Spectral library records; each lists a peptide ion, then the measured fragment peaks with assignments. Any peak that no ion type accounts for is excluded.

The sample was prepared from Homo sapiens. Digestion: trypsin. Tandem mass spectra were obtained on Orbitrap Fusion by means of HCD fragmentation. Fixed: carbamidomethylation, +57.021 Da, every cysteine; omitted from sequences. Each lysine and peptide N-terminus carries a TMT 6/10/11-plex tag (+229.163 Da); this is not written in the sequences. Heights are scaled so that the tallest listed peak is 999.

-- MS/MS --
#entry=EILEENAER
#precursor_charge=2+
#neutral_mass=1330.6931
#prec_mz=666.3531
peak	mz	I(rel)	annotation
1	158.093	155	y1-NH3
2	175.119	749	y1
3	230.170	999	tag ion
4	287.134	62	y2-NH3
5	304.161	64	y2
6	315.128	43	internal ENA
7	331.217	208	a1
8	358.169	50	y3-NH3
9	359.212	440	b1
10	375.199	35	y3
11	444.299	112	a2
12	472.213	74	y4-NH3
13	472.295	305	b2
14	489.241	219	y4
15	585.382	281	b3
16	600.281	36	y5-H2O
17	618.282	185	y5
18	657.344	39	precursor-H2O++
19	714.423	382	b4
20	747.324	99	y6
21	815.467	48	a5
22	843.465	269	b5
23	860.405	167	y7
24	957.512	161	b6
25	973.489	205	y8
26	1028.541	77	b7
ID confidence: 0.99

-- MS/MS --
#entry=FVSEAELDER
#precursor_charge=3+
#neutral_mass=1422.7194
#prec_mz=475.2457
peak	mz	I(rel)	annotation
1	120.080	310	F immonium
2	158.092	167	y1-NH3
3	173.092	85	internal EA-CO
4	175.118	924	y1
5	199.070	71	internal SE-H2O
6	201.085	65	internal EA
7	217.081	121	internal SE
8	230.169	538	tag ion
9	287.133	75	y2-NH3
10	304.160	999	y2
11	349.240	139	a1
12	377.236	445	b1
13	419.187	278	y3
14	532.270	225	y4
15	545.324	304	b3-H2O
16	563.336	290	b3
17	643.301	80	y5-H2O
18	661.317	244	y5
19	692.378	441	b4
20	732.350	150	y6
21	763.417	105	b5
ID confidence: 0.99

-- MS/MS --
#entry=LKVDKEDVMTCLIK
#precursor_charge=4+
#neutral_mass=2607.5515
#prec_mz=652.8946
peak	mz	I(rel)	annotation
1	133.043	66	C(cam) immonium
2	230.169	479	tag ion
3	343.253	57	b1
4	350.761	34	b2++
5	376.275	931	y1
6	457.808	198	b4++
7	489.358	874	y2
8	505.982	999	b7+++
9	539.005	206	b8+++
10	582.684	211	b9+++
11	602.444	233	y3
12	616.365	147	b10+++
13	669.711	74	b11+++
14	707.395	34	b12+++
15	745.435	40	y4-NH3
16	758.474	325	b7++
17	762.474	182	y4
18	808.005	87	b8++
19	863.524	147	y5
20	873.521	105	b9++
21	915.037	76	b10-H2O++
22	924.053	47	b10++
23	994.553	63	y6
24	1004.055	69	b11++
25	1060.608	35	b12++
26	1093.629	102	y7
ID confidence: 0.99